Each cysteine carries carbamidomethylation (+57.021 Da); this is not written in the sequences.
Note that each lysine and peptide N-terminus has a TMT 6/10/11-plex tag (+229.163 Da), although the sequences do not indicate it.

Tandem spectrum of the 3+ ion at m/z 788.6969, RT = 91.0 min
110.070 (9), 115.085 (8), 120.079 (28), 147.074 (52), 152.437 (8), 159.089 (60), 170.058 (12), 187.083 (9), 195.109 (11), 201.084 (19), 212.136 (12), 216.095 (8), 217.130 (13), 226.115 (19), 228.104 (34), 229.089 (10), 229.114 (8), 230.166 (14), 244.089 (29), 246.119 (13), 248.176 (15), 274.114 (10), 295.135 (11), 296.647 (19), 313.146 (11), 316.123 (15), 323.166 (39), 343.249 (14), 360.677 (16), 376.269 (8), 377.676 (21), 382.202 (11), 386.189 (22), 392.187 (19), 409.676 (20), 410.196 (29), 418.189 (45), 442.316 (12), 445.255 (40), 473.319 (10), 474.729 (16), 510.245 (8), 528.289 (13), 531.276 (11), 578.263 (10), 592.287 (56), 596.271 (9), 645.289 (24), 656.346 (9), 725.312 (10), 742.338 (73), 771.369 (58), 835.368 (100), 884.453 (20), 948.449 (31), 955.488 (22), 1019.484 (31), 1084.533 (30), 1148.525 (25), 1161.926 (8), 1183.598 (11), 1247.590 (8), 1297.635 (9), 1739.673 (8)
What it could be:
- GSAM(+15.99)QDLAEVNNFPPQSWQ (confidence 0.99)
PTMs: oxidation on M4 | Molecular formula: C100[13C]4H155N26[15N]O34S | Calculated mass: 2363.1055 Da | Mass error: -15.5 ppm | Share of listed intensity explained: 71% | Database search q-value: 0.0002 | Protein match: AP-1 complex subunit gamma-1 (Ap1g1, P22892) | Position in protein: 804-822 | Species: Mus musculus | Observed mass: 2363.069 Da | Residues whose order the peaks leave open: G1-A3, Q5-D6, N11-F13, P15-W18
Fragment matches:
  147.074 y1
  645.289 y5
  742.338 y6
  445.255 b3
  592.287 b4
  835.368 b6
  948.449 b7
  1019.484 b8
  1148.525 b9
  1247.590 b10
  316.123 y2-NH3
  725.312 y6-NH3
  528.289 b4-CH4SO
  656.346 b5-CH4SO
  771.369 b6-CH4SO
  884.453 b7-CH4SO
  955.488 b8-CH4SO
  1084.533 b9-CH4SO
  1183.598 b10-CH4SO
  1297.635 b11-CH4SO
  195.109 int. PP
  201.084 int. AE
  216.095 int. QS
  226.115 int. PQ
  229.089 int. NN
  229.114 int. DL
  244.089 int. QD
  246.119 int. SW-CO
  274.114 int. SW
  295.135 int. PQS-H2O
  313.146 int. PQS
  323.166 int. PPQ
  410.196 int. PPQS
  596.271 int. PPQSW
  120.079 imm. F
  159.089 imm. W
  230.166 whole tag

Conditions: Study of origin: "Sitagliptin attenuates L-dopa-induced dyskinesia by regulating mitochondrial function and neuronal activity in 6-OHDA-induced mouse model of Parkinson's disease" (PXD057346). Sample origin: Mus musculus. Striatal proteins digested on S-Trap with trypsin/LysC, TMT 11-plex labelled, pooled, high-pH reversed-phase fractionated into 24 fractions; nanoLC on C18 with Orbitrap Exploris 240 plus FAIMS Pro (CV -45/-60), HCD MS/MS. Conditions of this sample: run type: fraction series; material: striatum; mixed conditions: vehicle + L-dopa and sitagliptin + L-dopa; fraction: fraction 11. Enzyme: trypsin. Acquisition: HCD on Orbitrap Exploris 240.